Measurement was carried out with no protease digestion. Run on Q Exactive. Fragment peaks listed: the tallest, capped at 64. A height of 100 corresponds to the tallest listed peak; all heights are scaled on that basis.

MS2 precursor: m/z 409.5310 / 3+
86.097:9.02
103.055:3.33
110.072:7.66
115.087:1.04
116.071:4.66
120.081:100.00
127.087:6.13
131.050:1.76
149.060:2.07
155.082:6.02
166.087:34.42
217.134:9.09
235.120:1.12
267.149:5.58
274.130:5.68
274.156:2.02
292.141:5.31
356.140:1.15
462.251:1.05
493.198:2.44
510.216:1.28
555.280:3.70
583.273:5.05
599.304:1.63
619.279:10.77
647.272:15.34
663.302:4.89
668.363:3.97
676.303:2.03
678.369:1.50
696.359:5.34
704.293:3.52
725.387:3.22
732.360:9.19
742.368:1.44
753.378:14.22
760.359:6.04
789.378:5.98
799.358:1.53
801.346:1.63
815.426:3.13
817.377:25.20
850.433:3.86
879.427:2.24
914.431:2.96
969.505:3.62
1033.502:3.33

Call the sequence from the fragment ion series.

A precursor at m/z 409.5310 with charge 3+ means a neutral mass of 1225.571 Da.

b series from the N-terminal end, starting value H+ (1.007):
b2 155.082: +154.075 = a gap that may be G + P (this step gives no order)
b3 292.141: +137.059 = H
b5 510.216: +218.075 = a gap that may be A + M(+15.99), or M + S (this step gives no order)
b6 647.272: +137.056 = H
b7 760.359: +113.087 = L/I
b8 817.377: +57.018 = G
b9 914.431: +97.054 = P
MH+ minus water minus the last b ion: 294.14 = a mass that would fit F + F

Partial sequence: <gap 154.075>H<gap 218.075>HLGP<gap 294.14>. Mass does not tell L from I, so L stands for either.

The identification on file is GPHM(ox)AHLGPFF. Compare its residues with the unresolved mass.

GP accounts for the 154.075 gap (calc. 154.074).
M(ox)A accounts for the 218.075 gap (calc. 218.073).
FF accounts for the 294.14 gap (calc. 294.137).
Its calculated mass is 1225.570 Da, and the precursor gives 1225.571.

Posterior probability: 0.99
Fragment annotation: 166.087 y1; 155.082 b2; 292.141 b3; 510.216 b5; 647.272 b6; 760.359 b7; 817.377 b8; 914.431 b9; 274.130 b3-18; 583.273 b6-64; 696.359 b7-64; 753.378 b8-64; 850.433 b9-64; 127.087 a2; 619.279 a6; 732.360 a7; 789.378 a8; 235.120 internal PH; 356.140 internal HM(ox)A; 493.198 internal HM(ox)AH; 86.097 immonium L/I; 110.072 immonium H; 120.081 immonium F